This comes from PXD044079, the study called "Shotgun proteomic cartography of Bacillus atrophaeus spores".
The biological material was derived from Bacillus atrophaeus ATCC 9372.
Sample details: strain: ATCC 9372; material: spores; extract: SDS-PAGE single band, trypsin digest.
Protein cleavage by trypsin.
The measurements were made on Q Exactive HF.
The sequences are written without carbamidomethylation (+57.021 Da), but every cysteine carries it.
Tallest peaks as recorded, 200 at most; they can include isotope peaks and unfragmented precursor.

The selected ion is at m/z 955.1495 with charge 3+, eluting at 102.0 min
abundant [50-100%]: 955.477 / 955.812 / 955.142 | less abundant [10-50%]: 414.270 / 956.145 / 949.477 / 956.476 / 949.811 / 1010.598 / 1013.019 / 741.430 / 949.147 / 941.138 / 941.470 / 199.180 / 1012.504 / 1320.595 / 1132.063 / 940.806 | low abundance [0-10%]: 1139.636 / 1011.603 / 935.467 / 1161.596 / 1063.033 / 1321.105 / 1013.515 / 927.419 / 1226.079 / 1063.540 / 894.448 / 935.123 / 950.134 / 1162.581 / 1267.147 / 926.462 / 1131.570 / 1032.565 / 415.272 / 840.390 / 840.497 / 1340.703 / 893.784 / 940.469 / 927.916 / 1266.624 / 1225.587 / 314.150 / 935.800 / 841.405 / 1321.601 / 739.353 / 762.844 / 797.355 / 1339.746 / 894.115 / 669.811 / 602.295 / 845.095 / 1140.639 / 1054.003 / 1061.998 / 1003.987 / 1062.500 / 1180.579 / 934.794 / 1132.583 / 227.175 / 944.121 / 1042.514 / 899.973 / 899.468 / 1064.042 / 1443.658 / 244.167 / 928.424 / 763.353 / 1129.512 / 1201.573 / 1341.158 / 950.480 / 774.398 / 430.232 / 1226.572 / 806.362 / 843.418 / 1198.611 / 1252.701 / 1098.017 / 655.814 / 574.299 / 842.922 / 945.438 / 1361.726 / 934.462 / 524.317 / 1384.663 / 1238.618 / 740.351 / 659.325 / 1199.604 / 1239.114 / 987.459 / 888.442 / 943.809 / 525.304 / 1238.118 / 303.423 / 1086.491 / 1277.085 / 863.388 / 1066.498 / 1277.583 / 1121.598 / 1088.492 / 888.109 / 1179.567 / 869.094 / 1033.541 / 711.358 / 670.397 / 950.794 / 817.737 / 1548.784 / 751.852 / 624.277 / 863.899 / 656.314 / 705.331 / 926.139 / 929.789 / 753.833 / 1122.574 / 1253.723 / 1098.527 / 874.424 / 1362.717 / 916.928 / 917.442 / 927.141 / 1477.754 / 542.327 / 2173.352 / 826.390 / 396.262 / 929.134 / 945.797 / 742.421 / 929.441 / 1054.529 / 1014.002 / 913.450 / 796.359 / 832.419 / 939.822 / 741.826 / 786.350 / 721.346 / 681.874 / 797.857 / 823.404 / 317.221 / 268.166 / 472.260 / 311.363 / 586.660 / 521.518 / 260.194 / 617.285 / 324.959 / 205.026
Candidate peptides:
#1 SPFGGGVHTPELHADSLEGLVAQQPGLK with a sodium ion in place of a proton (+21.982 Da) (unlocalised), 0.90
Protein: Pyruvate dehydrogenase (E1 subunit beta) (BATR1942_05065, A0ABN3ZBK5)
Taxon: Bacillus atrophaeus
Peak labels: 260.194 [y2]; 268.166 [int. PGL]; 314.150 [b3-H2O]; 317.221 [y3]; 414.270 [y4]; 415.272 [y4 13C]; 525.304 [y5-NH3]; 542.327 [y5]; 574.299 [a7]; 602.295 [b7]; 670.397 [y6]; 711.358 [a8]; 721.346 [b8-H2O]; 739.353 [b8]; 740.351 [b8 13C]; 741.430 [y7]; 753.833 [b15-H2O^2]; 762.844 [b15^2]; 774.398 [y15^2]; 797.355 [b16-H2O^2]; 797.857 [b16-H2O^2 13C]; 806.362 [b16^2]; 840.390 [b9]; 840.497 [y8]; 842.922 [y16^2]; 843.418 [y16^2 13C]; 893.784 [y26^3]; 894.115 [y26^3 13C]; 894.448 [y26^3 13C2]; 899.468 [y17^2]; 899.973 [y17^2 13C]; 926.139 [y27^3]; 927.419 [b18^2]; 927.916 [b18^2 13C]; 928.424 [b18^2 13C2]; 949.147 [precursor-H2O^3]; 949.477 [precursor-H2O^3 13C]; 949.811 [precursor-H2O^3 13C2]; 955.142 [precursor^3]; 955.477 [precursor^3 13C]; 955.812 [precursor^3 13C2]; 956.145 [precursor^3 13C3]; 1003.987 [y19-NH3^2]; 1010.598 [y10]; 1011.603 [y10 13C]; 1012.504 [y19^2]; 1054.529 [y20-NH3^2]; 1061.998 [b21^2]; 1062.500 [b21^2 13C]; 1063.033 [y20^2]; 1063.540 [y20^2 13C]; 1064.042 [y20^2 13C2]; 1066.498 [b11]; 1122.574 [y21-H2O^2]; 1131.570 [y21^2]; 1132.063 [y21^2 13C]; 1139.636 [y11]; 1140.639 [y11 13C]; 1179.567 [b12]; 1225.587 [b24^2]; 1226.079 [b24^2 13C]; 1226.572 [b24^2 13C2]; 1238.118 [y24^2]; 1238.618 [y24^2 13C]; 1239.114 [y24^2 13C2]; 1252.701 [y12]; 1266.624 [y25^2]; 1339.746 [y13]